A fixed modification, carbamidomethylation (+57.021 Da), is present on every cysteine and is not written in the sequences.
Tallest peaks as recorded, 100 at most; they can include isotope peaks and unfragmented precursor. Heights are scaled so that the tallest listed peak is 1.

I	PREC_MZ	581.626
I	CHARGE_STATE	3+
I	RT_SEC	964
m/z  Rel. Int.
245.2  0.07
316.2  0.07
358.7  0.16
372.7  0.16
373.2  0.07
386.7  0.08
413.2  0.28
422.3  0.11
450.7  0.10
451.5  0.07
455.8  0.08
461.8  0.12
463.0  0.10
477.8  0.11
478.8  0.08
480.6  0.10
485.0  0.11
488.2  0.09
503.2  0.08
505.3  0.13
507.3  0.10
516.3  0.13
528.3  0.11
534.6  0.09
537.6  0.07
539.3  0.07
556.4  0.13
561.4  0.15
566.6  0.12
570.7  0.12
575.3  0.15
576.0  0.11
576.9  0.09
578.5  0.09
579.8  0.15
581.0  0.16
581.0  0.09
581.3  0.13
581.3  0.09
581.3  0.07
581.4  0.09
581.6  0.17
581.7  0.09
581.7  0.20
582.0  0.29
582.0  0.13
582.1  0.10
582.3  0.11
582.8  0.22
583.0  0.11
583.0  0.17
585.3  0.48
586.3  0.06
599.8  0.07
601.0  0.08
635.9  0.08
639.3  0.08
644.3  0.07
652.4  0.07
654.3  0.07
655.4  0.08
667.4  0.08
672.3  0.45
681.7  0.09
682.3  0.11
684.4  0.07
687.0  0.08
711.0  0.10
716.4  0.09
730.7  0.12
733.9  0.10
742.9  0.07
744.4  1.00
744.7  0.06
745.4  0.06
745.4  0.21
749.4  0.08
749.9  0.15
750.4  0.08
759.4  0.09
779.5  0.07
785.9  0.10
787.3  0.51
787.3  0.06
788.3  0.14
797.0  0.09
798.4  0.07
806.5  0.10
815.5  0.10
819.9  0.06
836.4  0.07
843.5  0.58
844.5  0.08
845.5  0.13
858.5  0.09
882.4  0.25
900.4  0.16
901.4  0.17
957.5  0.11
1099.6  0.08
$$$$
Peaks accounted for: 413.2: y4; 528.3: y5; 585.3: y6; 672.3: y7; 787.3: y8; 900.4: y9; 450.7: y9^2; 635.9: y13^2; 836.4: y17^2; 316.2: b7^2; 744.4: b8; 372.7: b8^2; 843.5: b9; 422.3: b9^2; 654.3: y7-18; 716.4: a8; 586.3: y6 M+1; 844.5: b9 M+1
Peptide call: ASGRTTGIVLDSGDGVTH [likely, 70%]; ATGRTTGVVLDSGDGVTH [unlikely, 25%]
Precursor neutral mass: 1741.856 Da

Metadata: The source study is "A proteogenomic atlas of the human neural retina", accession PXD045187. The sample was prepared from Homo sapiens. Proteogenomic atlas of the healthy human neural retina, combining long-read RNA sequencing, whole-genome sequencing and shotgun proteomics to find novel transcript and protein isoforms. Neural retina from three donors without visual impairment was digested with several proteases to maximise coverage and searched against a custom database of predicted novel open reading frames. Sample details: material: neural retina; clinical group: healthy (no visual impairment). Proteins were cut into peptides with chymotrypsin. Measured on timsTOF Pro 2. Expect fragment mass errors of up to 0.5 m/z.